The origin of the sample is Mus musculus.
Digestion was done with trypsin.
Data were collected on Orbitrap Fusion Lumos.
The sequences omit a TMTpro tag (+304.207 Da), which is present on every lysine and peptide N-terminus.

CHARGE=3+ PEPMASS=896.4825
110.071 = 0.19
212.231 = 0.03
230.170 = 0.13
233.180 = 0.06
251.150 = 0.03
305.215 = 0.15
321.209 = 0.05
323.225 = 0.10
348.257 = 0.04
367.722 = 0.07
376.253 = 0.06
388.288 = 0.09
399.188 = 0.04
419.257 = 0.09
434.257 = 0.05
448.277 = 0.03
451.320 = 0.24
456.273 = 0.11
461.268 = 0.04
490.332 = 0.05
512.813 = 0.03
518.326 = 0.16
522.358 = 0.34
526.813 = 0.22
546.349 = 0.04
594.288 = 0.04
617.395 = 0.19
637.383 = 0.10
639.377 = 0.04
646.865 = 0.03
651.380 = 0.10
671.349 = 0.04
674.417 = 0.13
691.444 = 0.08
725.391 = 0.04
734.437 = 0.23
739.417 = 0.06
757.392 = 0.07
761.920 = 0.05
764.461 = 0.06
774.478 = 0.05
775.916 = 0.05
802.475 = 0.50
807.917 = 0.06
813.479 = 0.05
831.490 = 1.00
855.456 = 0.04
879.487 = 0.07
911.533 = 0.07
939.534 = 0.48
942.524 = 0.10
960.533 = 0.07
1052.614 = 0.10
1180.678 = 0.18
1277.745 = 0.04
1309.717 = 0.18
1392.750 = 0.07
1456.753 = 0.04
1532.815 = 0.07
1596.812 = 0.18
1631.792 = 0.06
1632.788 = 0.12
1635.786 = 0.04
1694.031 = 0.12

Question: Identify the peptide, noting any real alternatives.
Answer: NVVGQHLQEM(+15.99)GTIEPPDAK
Confidence: confident
Alternative assignments: -

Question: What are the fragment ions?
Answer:
- y5, 831.490
- b5, 802.475
- b6, 939.534
- y2, 522.358
- y1, 451.320
- y4, 734.437
- b7^2, 526.813
- b3, 617.395
- imm. H, 110.071
- b8, 1180.678
- b12-18, 1596.812
- b9, 1309.717
- b2, 518.326
- whole tag, 305.215
- b4, 674.417
- y6-18, 942.524
- y3, 637.383
- b7, 1052.614
- b1, 419.257
- y6, 960.533
- y4^2, 367.722
- b11^2, 757.392
- a6, 911.533
- b10-64, 1392.750
- b12^2, 807.917
- a5, 774.478
- a2, 490.332
- y5-18, 813.479
- b10, 1456.753
- b13-18^2, 855.456
- b6-18^2, 461.268
- internal-HL, 251.150

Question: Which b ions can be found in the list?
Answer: b1, b2, b3, b4, b5, b6, b7, b8, b9, b10, b11 and b12.